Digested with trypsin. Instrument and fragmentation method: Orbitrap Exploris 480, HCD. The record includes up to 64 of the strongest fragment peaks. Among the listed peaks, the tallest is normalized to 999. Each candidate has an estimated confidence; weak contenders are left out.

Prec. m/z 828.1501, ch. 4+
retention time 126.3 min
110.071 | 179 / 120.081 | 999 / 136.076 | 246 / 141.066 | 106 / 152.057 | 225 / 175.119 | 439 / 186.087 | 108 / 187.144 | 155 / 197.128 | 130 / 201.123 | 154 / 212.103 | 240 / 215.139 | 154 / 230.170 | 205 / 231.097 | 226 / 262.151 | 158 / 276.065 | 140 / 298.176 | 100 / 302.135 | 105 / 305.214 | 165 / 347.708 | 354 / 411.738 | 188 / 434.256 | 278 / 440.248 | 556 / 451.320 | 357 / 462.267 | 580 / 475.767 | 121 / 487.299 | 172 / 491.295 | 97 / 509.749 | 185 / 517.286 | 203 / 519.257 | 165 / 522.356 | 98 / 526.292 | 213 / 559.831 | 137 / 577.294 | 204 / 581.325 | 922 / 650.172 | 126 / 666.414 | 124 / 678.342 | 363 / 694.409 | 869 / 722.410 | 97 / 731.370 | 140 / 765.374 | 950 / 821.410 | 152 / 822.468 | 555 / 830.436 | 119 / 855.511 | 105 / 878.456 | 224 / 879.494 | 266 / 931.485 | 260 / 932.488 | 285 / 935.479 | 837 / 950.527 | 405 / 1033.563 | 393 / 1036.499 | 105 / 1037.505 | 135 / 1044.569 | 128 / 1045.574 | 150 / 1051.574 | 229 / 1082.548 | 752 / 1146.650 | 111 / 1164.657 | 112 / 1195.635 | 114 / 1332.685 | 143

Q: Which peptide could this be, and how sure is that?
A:
#1 [TMTpro]-EFLQGATITEAC[Carbamidomethyl]DGSDDIFGLSTDSLSR: 99%

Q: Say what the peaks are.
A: imm(F) (120.081), y1 (175.119), int(QG) (186.087), int(TI-CO) (187.144), int(TI-H2O) (197.128), int(LS) (201.123), int(TI) (215.139), int(TE) (231.097), y2 (262.151), int(C[Carbamidomethyl]D) (276.065), int(TEA) (302.135), whole tag (305.214), b1 (434.256), y4 (462.267), y5 (577.294), b2 (581.325), a3 (666.414), y6 (678.342), b3 (694.409), y7 (765.374), b4 (822.468), y8 (878.456), b5 (879.494), y9 (935.479), b6 (950.527), b7-H2O (1033.563), b7 (1051.574), y10 (1082.548), b8-H2O (1146.650), b8 (1164.657), y11 (1195.635)

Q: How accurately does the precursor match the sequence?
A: Theoretical m/z = 828.1493, thus error = +1.0 ppm.